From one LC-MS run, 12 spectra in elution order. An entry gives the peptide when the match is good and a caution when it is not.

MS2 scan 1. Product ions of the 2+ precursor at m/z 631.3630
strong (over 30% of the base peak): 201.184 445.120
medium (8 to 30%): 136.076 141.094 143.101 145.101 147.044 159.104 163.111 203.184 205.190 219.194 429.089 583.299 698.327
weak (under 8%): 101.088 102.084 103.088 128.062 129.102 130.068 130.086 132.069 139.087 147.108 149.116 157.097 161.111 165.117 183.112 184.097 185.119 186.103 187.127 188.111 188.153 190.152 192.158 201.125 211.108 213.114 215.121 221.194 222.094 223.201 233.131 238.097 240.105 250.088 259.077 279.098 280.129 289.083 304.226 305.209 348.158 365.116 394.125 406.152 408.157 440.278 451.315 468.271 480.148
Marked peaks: none made
Best hit: none found

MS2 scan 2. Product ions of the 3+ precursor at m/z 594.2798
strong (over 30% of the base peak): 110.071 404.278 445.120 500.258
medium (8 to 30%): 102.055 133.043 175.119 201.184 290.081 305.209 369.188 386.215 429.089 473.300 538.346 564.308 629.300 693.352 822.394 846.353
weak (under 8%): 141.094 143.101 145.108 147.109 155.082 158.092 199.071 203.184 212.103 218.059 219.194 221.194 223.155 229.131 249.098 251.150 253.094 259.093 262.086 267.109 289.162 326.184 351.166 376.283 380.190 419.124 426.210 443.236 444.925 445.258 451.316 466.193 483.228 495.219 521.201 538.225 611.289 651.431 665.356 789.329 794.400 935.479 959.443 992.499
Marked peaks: {"175.119": "y1+", "289.162": "y3+", "386.215": "y4+", "443.236": "y5+", "500.258": "y6+", "629.300": "y7+", "789.329": "y8+", "846.353": "y9+", "959.443": "y10+", "404.278": "b1+", "564.308": "b2+", "693.352": "b3+", "822.394": "b4+", "935.479": "b5+", "992.499": "b6+", "158.092": "y1-NH3+", "369.188": "y4-NH3+", "426.210": "y5-NH3+", "483.228": "y6-NH3+", "611.289": "y7-H2O+", "376.283": "a1+", "665.356": "a3+", "794.400": "a4+", "212.103": "internal GGP", "419.124": "internal C[Carbamidomethyl]EE", "102.055": "Imm-E", "133.043": "Imm-C(cam)", "305.209": "whole tag"}
Best hit: [iTRAQ8plex]-VC[Carbamidomethyl]EELGC[Carbamidomethyl]EGGPGGR (0.99)
Mods: an iTRAQ 8-plex tag on the N-terminus, carbamidomethylation on C2 and carbamidomethylation on C7
Error: -0.6 ppm
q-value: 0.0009

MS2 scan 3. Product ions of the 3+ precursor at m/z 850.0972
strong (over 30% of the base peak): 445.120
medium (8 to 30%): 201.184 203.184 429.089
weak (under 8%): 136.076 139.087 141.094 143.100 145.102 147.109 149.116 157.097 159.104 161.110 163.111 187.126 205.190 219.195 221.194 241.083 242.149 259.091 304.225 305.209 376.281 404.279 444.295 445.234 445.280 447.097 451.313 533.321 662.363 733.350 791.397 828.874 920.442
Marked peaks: {"451.313": "y1+", "404.279": "b1+", "533.321": "b2+", "662.363": "b3+", "920.442": "b5+", "828.874": "b10++", "376.281": "a1+", "136.076": "Imm-Y", "305.209": "whole tag"}
Best hit: [iTRAQ8plex]-VEEEEERC[Carbamidomethyl]QYLQAEK[iTRAQ8plex] (0.90)
Mods: an iTRAQ 8-plex tag on the N-terminus, carbamidomethylation on C8 and an iTRAQ 8-plex tag on K15
Error: -1.5 ppm
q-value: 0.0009

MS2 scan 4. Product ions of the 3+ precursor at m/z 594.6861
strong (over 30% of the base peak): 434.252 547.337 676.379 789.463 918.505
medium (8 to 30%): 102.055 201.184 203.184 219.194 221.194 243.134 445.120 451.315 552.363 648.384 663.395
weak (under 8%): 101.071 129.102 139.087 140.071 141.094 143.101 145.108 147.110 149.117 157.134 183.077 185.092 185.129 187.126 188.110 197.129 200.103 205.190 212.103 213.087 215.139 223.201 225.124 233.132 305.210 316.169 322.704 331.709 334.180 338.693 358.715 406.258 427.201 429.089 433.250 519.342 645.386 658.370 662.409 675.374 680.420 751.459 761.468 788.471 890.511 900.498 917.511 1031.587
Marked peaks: {"451.315": "y1+", "552.363": "y2+", "680.420": "y3+", "751.459": "y4+", "434.252": "b1+", "547.337": "b2+", "676.379": "b3+", "789.463": "b4+", "918.505": "b5+", "1031.587": "b6+", "662.409": "y3-H2O+", "663.395": "y3-NH3+", "331.709": "y3-H2O++", "658.370": "b3-H2O+", "900.498": "b5-H2O+", "406.258": "a1+", "519.342": "a2+", "648.384": "a3+", "761.468": "a4+", "890.511": "a5+", "157.134": "internal LA-CO", "185.129": "internal LA", "200.103": "internal AQ", "215.139": "internal LE-CO", "225.124": "internal LE-H2O", "243.134": "internal LE", "101.071": "Imm-Q", "102.055": "Imm-E", "305.210": "whole tag"}
Best hit: [iTRAQ8plex]-ELELELAQTK[iTRAQ8plex] (0.99)
Mods: an iTRAQ 8-plex tag on the N-terminus and an iTRAQ 8-plex tag on K10
Error: -1.7 ppm
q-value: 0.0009

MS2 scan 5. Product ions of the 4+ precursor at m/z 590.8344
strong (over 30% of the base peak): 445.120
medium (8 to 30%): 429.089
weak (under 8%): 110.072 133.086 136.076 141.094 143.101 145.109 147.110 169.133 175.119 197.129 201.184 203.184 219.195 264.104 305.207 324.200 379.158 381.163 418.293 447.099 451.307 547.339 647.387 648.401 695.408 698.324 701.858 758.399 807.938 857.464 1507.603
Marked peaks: {"175.119": "y1+", "647.387": "y5+", "324.200": "y5++", "418.293": "b1+", "547.339": "b2+", "701.858": "b10++", "758.399": "b11++", "807.938": "b12++", "857.464": "b13++", "136.076": "Imm-Y", "305.207": "whole tag", "648.401": "y5+ 13C"}
Best hit: [iTRAQ8plex]-IEPVEGSRDDIVVPVYLR (0.90)
Mods: an iTRAQ 8-plex tag on the N-terminus
Error: +1.3 ppm
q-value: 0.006

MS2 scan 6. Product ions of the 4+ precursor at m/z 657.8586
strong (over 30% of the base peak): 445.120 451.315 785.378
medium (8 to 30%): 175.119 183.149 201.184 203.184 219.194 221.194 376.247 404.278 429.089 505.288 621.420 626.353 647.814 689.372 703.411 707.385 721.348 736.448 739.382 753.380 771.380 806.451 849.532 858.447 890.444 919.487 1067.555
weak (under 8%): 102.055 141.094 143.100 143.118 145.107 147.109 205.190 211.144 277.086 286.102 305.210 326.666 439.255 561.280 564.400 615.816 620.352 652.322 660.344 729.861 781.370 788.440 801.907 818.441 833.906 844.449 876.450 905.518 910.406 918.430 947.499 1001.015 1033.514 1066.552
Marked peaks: {"451.315": "y1+", "564.400": "y2+", "621.420": "y3+", "736.448": "y4+", "849.532": "y5+", "376.247": "b1+", "505.288": "b2+", "652.322": "b3+", "781.370": "b4+", "910.406": "b5+", "647.814": "b8++", "721.348": "b9++", "785.378": "b10++", "833.906": "b11++", "890.444": "b12++", "753.380": "a4+", "439.255": "internal PLLD", "561.280": "internal ERFQ", "102.055": "Imm-E", "305.210": "whole tag"}
Best hit: [iTRAQ8plex]-AEM[Oxidation]EEVERFQPLLDGLK[iTRAQ8plex] (0.99)
Mods: an iTRAQ 8-plex tag on the N-terminus, oxidation on M3 and an iTRAQ 8-plex tag on K17
Error: -1.4 ppm
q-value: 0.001

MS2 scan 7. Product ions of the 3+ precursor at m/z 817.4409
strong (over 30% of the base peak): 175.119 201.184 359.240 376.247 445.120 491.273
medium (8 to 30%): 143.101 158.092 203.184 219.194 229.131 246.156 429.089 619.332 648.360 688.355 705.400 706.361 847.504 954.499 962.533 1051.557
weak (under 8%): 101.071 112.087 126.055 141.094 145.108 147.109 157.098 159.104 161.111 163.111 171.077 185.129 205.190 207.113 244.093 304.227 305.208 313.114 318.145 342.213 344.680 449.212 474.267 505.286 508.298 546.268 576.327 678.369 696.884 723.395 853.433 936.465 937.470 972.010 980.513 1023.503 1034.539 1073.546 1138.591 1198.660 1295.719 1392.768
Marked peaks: {"175.119": "y1+", "246.156": "y2+", "359.240": "y3+", "474.267": "y4+", "847.504": "y7+", "962.533": "y8+", "705.400": "y12++", "980.513": "y17++", "376.247": "b1+", "491.273": "b2+", "619.332": "b3+", "706.361": "b4+", "853.433": "b5+", "954.499": "b6+", "1138.591": "b8+", "158.092": "y1-NH3+", "229.131": "y2-NH3+", "342.213": "y3-NH3+", "1198.660": "y10-NH3+", "1295.719": "y11-NH3+", "648.360": "y11-NH3++", "1392.768": "y12-NH3+", "696.884": "y12-NH3++", "972.010": "y17-NH3++", "688.355": "b4-H2O+", "936.465": "b6-H2O+", "937.470": "b6-NH3+", "1023.503": "b7-H2O+", "678.369": "a4+", "185.129": "internal IA", "244.093": "internal DQ", "101.071": "Imm-Q", "112.087": "Imm-R-NH3", "305.208": "whole tag"}
Best hit: [iTRAQ8plex]-ADQSFTSPPPRDFLLDIAR (0.90)
Mods: an iTRAQ 8-plex tag on the N-terminus
Error: +4.1 ppm
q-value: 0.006

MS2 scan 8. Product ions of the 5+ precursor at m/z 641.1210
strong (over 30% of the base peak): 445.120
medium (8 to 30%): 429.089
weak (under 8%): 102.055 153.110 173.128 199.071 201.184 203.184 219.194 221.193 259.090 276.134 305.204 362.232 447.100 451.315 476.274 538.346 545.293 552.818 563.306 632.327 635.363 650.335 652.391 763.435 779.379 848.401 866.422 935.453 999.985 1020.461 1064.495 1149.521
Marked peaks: {"451.315": "y1+", "538.346": "y2+", "652.391": "y3+", "362.232": "b1+", "476.274": "b2+", "563.306": "b3+", "650.335": "b4+", "779.379": "b5+", "935.453": "b14++", "1064.495": "b16++", "635.363": "y3-NH3+", "545.293": "b3-H2O+", "632.327": "b4-H2O+", "848.401": "b6-H2O+", "102.055": "Imm-E"}
Best hit: [iTRAQ8plex]-GNSSESIEAIREYEEEFFQNSK[iTRAQ8plex] (0.99)
Mods: an iTRAQ 8-plex tag on the N-terminus and an iTRAQ 8-plex tag on K22
Error: -1.2 ppm
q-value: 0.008

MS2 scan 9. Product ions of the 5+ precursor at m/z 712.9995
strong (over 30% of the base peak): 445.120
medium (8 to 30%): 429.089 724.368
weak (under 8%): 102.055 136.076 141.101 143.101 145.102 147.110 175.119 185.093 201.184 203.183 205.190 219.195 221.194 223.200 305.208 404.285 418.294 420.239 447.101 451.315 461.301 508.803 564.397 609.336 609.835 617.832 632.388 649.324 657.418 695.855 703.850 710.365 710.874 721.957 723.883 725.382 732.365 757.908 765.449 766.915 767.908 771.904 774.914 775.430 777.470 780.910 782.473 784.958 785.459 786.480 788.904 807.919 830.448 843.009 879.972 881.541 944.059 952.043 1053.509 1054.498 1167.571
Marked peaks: none made
Best hit: no peptide assigned

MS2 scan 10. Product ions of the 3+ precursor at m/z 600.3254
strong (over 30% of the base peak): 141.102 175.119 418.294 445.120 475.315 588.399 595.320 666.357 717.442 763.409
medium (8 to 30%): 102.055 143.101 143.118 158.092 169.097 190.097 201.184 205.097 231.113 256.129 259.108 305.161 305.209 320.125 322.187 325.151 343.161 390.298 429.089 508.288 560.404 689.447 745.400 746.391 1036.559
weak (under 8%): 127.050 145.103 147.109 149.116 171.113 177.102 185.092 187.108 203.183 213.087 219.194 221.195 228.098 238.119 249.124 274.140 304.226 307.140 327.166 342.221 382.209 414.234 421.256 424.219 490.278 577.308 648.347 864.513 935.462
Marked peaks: {"175.119": "y1+", "322.187": "y2+", "421.256": "y3+", "508.288": "y4+", "595.320": "y5+", "666.357": "y6+", "763.409": "y7+", "382.209": "y7++", "935.462": "y9+", "418.294": "b1+", "475.315": "b2+", "588.399": "b3+", "717.442": "b4+", "864.513": "b5+", "1036.559": "b7+", "158.092": "y1-NH3+", "305.161": "y2-NH3+", "490.278": "y4-H2O+", "577.308": "y5-H2O+", "648.347": "y6-H2O+", "745.400": "y7-H2O+", "746.391": "y7-NH3+", "390.298": "a1+", "560.404": "a3+", "689.447": "a4+", "141.102": "internal PA-CO", "143.118": "internal GL-CO", "169.097": "internal PA", "171.113": "internal GL", "177.102": "internal FG-CO", "185.092": "internal DP-CO", "187.108": "internal SV", "205.097": "internal FG", "213.087": "internal DP", "238.119": "internal PAS-H2O", "256.129": "internal PAS", "274.140": "internal SSV", "320.125": "internal FGD", "343.161": "internal PASS", "102.055": "Imm-E", "305.209": "whole tag"}
Best hit: [iTRAQ8plex]-LGLEFGDPASSVFR (0.99)
Mods: an iTRAQ 8-plex tag on the N-terminus
Error: -1.4 ppm
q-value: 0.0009

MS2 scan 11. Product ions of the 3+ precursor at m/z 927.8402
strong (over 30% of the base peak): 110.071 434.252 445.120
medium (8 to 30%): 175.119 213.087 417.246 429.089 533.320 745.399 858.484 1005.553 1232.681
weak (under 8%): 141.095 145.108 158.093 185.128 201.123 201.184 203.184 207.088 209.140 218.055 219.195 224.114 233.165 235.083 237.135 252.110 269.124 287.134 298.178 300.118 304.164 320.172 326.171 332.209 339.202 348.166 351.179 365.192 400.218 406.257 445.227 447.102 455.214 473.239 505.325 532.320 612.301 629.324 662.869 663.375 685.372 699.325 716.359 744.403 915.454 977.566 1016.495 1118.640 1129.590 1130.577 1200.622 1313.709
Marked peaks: {"175.119": "y1+", "304.164": "y2+", "417.246": "y3+", "629.324": "y5+", "716.359": "y6+", "915.454": "y8+", "1016.495": "y9+", "1129.590": "y10+", "1200.622": "y11+", "1313.709": "y12+", "434.252": "b1+", "533.320": "b2+", "745.399": "b4+", "858.484": "b5+", "1005.553": "b6+", "1118.640": "b7+", "1232.681": "b8+", "685.372": "b9++", "158.093": "y1-NH3+", "287.134": "y2-NH3+", "400.218": "y3-NH3+", "612.301": "y5-NH3+", "699.325": "y6-NH3+", "406.257": "a1+", "505.325": "a2+", "977.566": "a6+", "185.128": "internal LA", "209.140": "internal HV-CO", "213.087": "internal PD", "224.114": "internal NH-CO", "237.135": "internal HV", "252.110": "internal NH", "300.118": "internal SPD", "326.171": "internal PDL", "351.179": "internal NHV", "365.192": "internal LNH", "455.214": "internal PDIE", "473.239": "internal PDLF", "110.071": "Imm-H", "1130.577": "y10+ 13C"}
Best hit: [iTRAQ8plex]-EVPDLFLNHVLALTAQSPDIER (0.99)
Mods: an iTRAQ 8-plex tag on the N-terminus
Error: -1.0 ppm
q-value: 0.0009

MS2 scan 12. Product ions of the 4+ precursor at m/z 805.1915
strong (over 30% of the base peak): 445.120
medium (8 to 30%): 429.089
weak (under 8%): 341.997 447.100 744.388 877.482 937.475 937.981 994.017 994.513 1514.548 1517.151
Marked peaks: {"877.482": "y8+", "744.388": "b11++", "937.475": "b15++", "994.017": "b16++", "937.981": "b15++ 13C", "994.513": "b16++ 13C"}
Best hit: [iTRAQ8plex]-QAAAQEERLADLASDLLLQYLLQGGAR (0.60); alternatively none of these (0.40)

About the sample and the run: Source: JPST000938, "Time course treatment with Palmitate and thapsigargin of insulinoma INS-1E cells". organism=Rattus rattus. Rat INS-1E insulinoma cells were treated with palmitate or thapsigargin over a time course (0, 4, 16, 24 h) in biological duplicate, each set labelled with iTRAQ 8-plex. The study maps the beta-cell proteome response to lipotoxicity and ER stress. Conditions of this sample: material: INS-1E insulinoma cells; strain: INS-1E. Protein digestion was performed with trypsin. Instrument: LTQ Orbitrap Velos, HCD.